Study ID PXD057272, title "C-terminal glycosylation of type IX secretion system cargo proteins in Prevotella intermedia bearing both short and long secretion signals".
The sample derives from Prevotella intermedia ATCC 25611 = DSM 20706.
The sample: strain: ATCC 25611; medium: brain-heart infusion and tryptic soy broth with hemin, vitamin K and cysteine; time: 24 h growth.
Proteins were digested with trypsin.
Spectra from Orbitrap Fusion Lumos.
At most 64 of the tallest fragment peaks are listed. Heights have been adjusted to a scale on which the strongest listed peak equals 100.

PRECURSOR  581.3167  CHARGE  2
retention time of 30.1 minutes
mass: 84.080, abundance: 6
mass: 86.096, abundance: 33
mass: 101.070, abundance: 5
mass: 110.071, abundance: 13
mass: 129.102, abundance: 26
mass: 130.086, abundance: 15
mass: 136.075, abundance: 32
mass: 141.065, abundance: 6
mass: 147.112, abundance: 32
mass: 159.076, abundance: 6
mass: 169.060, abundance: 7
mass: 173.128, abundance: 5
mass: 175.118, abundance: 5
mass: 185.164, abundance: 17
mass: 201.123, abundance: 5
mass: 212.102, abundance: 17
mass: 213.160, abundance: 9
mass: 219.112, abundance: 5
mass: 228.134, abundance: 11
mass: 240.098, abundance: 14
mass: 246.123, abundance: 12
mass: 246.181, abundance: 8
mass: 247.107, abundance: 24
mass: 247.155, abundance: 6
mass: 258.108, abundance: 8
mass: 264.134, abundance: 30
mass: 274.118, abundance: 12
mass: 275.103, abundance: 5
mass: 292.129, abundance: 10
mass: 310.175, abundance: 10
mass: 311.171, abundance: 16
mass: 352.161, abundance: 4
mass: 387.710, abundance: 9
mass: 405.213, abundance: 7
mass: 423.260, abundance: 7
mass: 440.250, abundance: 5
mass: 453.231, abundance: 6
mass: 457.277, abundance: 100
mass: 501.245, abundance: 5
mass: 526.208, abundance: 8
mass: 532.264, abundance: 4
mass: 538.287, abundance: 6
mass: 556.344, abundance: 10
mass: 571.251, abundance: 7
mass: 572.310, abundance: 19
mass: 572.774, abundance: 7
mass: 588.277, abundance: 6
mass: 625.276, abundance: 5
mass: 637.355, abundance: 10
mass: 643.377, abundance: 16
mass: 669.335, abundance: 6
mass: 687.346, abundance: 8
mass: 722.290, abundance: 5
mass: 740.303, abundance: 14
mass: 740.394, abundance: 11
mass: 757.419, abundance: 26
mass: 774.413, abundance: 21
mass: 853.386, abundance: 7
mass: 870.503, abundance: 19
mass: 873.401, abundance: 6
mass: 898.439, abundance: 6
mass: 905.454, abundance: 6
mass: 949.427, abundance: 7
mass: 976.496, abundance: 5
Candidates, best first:
1. QYLNSVPNVK (very strong)
Modified residues: none; Molecular formula: C52H84N14O16; Monoisotopic mass: 1160.6190 Da; Backbone bonds with an ion: 7 of 9; Protein: Endonuclease MutS2 (mutS2, A0A2M8TJ89); Taxon: Prevotella intermedia; Order taken from the database: Q1-Y2, P7-N8
Labelled peaks:
y4 457.277
imm(L/I) 86.096
imm(Y) 136.075
y1 147.112
a2 264.134
y7 757.419
y1-H2O 129.102
precursor-H2O++ 572.310
y8 870.503
internal PN 212.102
internal VPN 311.171
y6 643.377
y1-NH3 130.086
b2-H2O 274.118
internal LN 228.134
y7-NH3 740.394
y5 556.344
b2 292.129
b6-H2O 687.346
y2 246.181
b3 405.213
b8-H2O 898.439
imm(K-NH3) 84.080
b5-H2O 588.277
b2-NH3 275.103
y4-NH3 440.250
b4-H2O 501.245
a1 101.070